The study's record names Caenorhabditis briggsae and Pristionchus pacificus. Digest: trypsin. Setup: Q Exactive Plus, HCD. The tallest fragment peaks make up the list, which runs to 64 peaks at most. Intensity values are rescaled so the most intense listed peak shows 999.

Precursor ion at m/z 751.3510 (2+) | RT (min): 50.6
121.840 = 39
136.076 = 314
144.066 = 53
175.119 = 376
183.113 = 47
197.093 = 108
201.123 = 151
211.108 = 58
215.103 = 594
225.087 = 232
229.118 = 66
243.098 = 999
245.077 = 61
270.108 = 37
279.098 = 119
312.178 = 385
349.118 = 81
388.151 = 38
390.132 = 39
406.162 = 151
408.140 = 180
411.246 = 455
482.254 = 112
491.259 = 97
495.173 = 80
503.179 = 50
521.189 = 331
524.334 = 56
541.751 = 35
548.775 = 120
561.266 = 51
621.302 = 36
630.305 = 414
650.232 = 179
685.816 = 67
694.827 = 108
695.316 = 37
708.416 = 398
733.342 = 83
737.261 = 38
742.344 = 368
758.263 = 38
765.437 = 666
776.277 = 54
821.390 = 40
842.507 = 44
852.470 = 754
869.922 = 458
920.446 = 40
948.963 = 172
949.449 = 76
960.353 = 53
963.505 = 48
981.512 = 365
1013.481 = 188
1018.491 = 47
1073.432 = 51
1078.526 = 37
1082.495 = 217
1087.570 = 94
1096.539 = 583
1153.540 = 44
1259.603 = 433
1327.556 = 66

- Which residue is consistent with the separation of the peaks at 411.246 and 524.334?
  The peaks are 113.088 apart, matching leucine or isoleucine (L/I) with residue mass 113.084.

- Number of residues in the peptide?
  13 amino acid residues.

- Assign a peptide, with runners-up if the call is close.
  EEYDEAGPSIVHR
Match confidence: near certain

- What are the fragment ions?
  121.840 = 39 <?>
136.076 = 314 <imm Y>
144.066 = 53 <?>
175.119 = 376 <y1>
183.113 = 47 <?>
197.093 = 108 <?>
201.123 = 151 <?>
211.108 = 58 <?>
215.103 = 594 <?>
225.087 = 232 <?>
229.118 = 66 <?>
243.098 = 999 <?>
245.077 = 61 <?>
270.108 = 37 <?>
279.098 = 119 <?>
312.178 = 385 <y2>
349.118 = 81 <?>
388.151 = 38 <?>
390.132 = 39 <int. EYD-H2O>
406.162 = 151 <?>
408.140 = 180 <int. EYD>
411.246 = 455 <y3>
482.254 = 112 <?>
491.259 = 97 <?>
495.173 = 80 <?>
503.179 = 50 <?>
521.189 = 331 <?>
524.334 = 56 <y4>
541.751 = 35 <?>
548.775 = 120 <?>
561.266 = 51 <?>
621.302 = 36 <?>
630.305 = 414 <?>
650.232 = 179 <?>
685.816 = 67 <?>
694.827 = 108 <?>
695.316 = 37 <?>
708.416 = 398 <y6>
733.342 = 83 <?>
737.261 = 38 <b6>
742.344 = 368 <prec-H2O++>
758.263 = 38 <?>
765.437 = 666 <y7>
776.277 = 54 <b7-H2O>
821.390 = 40 <?>
842.507 = 44 <?>
852.470 = 754 <?>
869.922 = 458 <?>
920.446 = 40 <?>
948.963 = 172 <?>
949.449 = 76 <?>
960.353 = 53 <b9-H2O>
963.505 = 48 <?>
981.512 = 365 <?>
1013.481 = 188 <?>
1018.491 = 47 <?>
1073.432 = 51 <?>
1078.526 = 37 <?>
1082.495 = 217 <?>
1087.570 = 94 <?>
1096.539 = 583 <?>
1153.540 = 44 <?>
1259.603 = 433 <?>
1327.556 = 66 <?>

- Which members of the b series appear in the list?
  b6.

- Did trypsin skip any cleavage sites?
  None.

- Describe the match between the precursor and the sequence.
  Computed m/z 751.3495, giving +2.0 ppm error.

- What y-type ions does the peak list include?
  y1, y2, y3, y4, y6 and y7.